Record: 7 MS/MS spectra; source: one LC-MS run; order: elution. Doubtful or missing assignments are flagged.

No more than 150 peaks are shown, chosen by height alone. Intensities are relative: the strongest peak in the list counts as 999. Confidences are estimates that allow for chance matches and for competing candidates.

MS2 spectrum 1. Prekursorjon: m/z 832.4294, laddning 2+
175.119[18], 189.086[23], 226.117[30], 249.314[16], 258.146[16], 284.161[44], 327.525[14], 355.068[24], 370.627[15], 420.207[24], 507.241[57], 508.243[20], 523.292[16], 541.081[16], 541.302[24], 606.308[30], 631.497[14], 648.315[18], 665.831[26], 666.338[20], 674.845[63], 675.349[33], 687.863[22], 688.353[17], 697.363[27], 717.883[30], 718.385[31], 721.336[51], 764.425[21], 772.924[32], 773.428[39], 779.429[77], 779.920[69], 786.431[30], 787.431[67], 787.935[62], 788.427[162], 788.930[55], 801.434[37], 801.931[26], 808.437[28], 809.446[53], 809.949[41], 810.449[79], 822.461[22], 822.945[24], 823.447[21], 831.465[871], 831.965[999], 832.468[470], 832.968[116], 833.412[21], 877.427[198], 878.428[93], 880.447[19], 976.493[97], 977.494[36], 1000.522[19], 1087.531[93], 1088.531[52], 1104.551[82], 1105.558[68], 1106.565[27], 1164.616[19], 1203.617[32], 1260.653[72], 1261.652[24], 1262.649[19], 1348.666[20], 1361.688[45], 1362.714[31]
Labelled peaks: 420.207 y4, 507.241 y5 +S, 606.308 y6 +V, 721.336 y7 +D, 877.427 y9 +GV, 976.493 y10 +V, 1104.551 y11 +Q, 1203.617 y12 +V, 1361.688 y14 +TG, 189.086 b2 +TS, 786.431 b8, 258.146 y2-H2O, 1087.531 y11-NH3, 284.161 b3-H2O, 541.302 b6-H2O, 508.243 y5 iso1, 787.431 b8 iso1, 878.428 y9 iso1, 977.494 y10 iso1, 1088.531 y11-NH3 iso1, 1105.558 y11 iso1, 1106.565 y11 iso2
Best hit: TSLTGVQVGVDVSGSEK with an M+1 precursor (0.99)

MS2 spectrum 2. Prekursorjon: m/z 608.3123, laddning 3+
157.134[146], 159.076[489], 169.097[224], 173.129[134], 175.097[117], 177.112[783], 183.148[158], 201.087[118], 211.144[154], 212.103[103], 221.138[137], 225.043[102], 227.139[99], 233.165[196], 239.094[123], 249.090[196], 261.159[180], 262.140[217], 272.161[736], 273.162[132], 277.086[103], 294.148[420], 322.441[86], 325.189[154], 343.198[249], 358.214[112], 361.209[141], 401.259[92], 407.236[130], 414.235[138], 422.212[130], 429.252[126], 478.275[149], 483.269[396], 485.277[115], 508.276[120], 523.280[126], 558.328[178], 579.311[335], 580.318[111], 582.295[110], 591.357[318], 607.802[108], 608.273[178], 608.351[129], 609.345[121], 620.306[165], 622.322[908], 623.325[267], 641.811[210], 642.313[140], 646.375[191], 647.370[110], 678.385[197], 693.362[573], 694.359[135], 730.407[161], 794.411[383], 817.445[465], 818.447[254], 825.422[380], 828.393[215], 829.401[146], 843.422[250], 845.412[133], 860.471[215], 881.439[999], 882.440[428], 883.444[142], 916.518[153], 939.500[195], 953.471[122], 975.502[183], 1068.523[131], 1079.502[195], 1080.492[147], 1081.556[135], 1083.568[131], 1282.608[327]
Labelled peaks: 294.148 y2 +M(+15.99)K, 407.236 y3 +I, 478.275 y4 +A, 622.322 y6 +GS, 693.362 y7 +A, 794.411 y8 +T, 881.439 y9 +S, 1081.556 y11 +TV, 159.076 b2 +SA, 272.161 b3 +L, 343.198 b4 +A, 414.235 b5 +A, 485.277 b6 +A, 843.422 b9 +EQT, 558.328 y6-CH4SO, 730.407 y8-CH4SO, 817.445 y9-CH4SO, 325.189 b4-H2O, 201.087 int AE, 273.162 b3 iso1, 623.325 y6 iso1, 694.359 y7 iso1, 818.447 y9-CH4SO iso1, 882.440 y9 iso1, 883.444 y9 iso2
Best hit: SALAAAEQTVSTAGSAIM(+15.99)K (0.75); alternatively none of these (0.25)

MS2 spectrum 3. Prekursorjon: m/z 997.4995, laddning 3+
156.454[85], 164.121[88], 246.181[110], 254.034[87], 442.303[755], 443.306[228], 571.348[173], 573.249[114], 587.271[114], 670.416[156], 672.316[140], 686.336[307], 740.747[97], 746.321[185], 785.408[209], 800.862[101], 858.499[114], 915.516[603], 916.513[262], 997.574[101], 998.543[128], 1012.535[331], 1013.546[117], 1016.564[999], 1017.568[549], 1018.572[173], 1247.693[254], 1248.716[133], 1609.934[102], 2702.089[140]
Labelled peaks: 246.181 y2 +VK, 442.303 y4 +PV, 571.348 y5 +E, 670.416 y6 +V, 858.499 y8 +ST, 915.516 y9 +G, 1016.564 y10 +T, 587.271 b6, 686.336 b7 +V, 785.408 b8 +V, 1012.535 b10 +QV, 443.306 y4 iso1, 916.513 y9 iso1, 1013.546 b10 iso1, 1017.568 y10 iso1, 1018.572 y10 iso2
Best hit: AAISEDVVQVTTSASDADNVTGSTVEPVVK with an M+1 precursor (0.85); alternatively none of these (0.15)

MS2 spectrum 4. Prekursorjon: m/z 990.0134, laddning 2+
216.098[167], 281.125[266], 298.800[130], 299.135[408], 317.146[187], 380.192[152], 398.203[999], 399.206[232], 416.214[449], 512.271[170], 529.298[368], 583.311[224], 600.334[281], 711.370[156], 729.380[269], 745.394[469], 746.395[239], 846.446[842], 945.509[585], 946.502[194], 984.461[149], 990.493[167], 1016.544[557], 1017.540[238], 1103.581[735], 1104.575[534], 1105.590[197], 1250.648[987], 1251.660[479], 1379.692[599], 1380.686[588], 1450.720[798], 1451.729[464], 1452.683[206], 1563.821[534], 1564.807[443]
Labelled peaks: 745.394 y8, 846.446 y9 +T, 945.509 y10 +V, 1016.544 y11 +A, 1103.581 y12 +S, 1250.648 y13 +F, 1379.692 y14 +E, 1450.720 y15 +A, 1563.821 y16 +L, 216.098 b2 +(+57.02)-GT, 317.146 b3 +T, 416.214 b4 +V, 529.298 b5 +L, 600.334 b6 +A, 729.380 b7 +E, 299.135 b3-H2O, 398.203 b4-H2O, 711.370 b7-H2O, 399.206 b4-H2O iso1, 746.395 y8 iso1, 1017.540 y11 iso1, 1104.575 y12 iso1, 1251.660 y13 iso1, 1380.686 y14 iso1, 1451.729 y15 iso1
Best hit: (+57.02)-GTTVLAEFSAVTGNTGAVAR (0.60); alternatively none of these (0.40)

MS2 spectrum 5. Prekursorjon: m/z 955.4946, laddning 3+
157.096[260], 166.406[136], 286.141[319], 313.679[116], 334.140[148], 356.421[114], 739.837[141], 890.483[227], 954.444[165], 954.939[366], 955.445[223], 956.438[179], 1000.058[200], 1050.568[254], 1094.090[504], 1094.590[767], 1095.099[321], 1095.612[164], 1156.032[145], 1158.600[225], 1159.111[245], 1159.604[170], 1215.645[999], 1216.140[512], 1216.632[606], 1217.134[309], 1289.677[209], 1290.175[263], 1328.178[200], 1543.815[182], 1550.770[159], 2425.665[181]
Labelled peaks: 890.483 y8, 1215.645 y11 +PLD, 1543.815 y14 +AEK, 1000.058 y19²⁺, 1050.568 y20²⁺ +T, 1094.090 y21²⁺ +S, 1158.600 y22²⁺ +E, 157.096 b2 +VG, 286.141 b3 +E, 334.140 int GEF, 1094.590 y21²⁺ iso1, 1095.099 y21²⁺ iso2, 1159.111 y22²⁺ iso1, 1159.604 y22²⁺ iso2
Best hit: VGEFNESTGAITIAEKPLDLVEVDSTK with an M+2 precursor (0.90)

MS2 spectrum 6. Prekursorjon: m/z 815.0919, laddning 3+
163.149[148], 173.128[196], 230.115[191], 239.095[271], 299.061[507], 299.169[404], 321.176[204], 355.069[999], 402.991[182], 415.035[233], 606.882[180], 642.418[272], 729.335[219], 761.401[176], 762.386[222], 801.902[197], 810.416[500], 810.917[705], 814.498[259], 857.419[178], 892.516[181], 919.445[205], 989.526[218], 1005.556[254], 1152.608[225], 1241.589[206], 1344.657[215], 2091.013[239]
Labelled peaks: 321.176 y3 +SSK, 1005.556 y10, 810.416 y16²⁺, 299.169 b3 +NAI, 801.902 y16-NH3²⁺, 810.917 y16²⁺ iso1
Best hit: NAILFTYPPEGSFNSTGLIVSSK with an M+1 precursor (0.60); alternatively none of these (0.40)

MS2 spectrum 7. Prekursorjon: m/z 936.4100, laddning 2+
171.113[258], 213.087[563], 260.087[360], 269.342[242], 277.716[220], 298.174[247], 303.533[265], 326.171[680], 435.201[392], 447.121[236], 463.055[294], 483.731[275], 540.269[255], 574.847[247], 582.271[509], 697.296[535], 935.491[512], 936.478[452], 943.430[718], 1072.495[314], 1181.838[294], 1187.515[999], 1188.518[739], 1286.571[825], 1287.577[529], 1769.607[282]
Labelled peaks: 435.201 y3 +C(+57.02)QK, 582.271 y4 +F, 697.296 y5 +D, 943.430 y7 +FV, 1187.515 y9 +DE, 1286.571 y10 +V, 260.087 b3 +DGS, 213.087 int PD, 326.171 int PDI, 540.269 int PDIVD, 1188.518 y9 iso1, 1287.577 y10 iso1
Best hit: DGSPDIVDEFVDFC(+57.02)QK with an M+1 precursor (0.99)

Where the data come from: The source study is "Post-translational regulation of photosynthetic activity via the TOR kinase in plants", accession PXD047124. Origin (species): Nicotiana benthamiana. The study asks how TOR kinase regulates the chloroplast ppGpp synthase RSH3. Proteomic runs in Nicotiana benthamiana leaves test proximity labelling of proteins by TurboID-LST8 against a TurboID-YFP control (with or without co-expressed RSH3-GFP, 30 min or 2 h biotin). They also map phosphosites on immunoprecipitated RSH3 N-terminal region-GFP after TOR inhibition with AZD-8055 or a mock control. Sample details: material: leaf; treatment: biotin labelling; extract: streptavidin enrichment of biotinylated proteins. The digesting enzyme was trypsin. Spectra were recorded on Q Exactive using HCD fragmentation.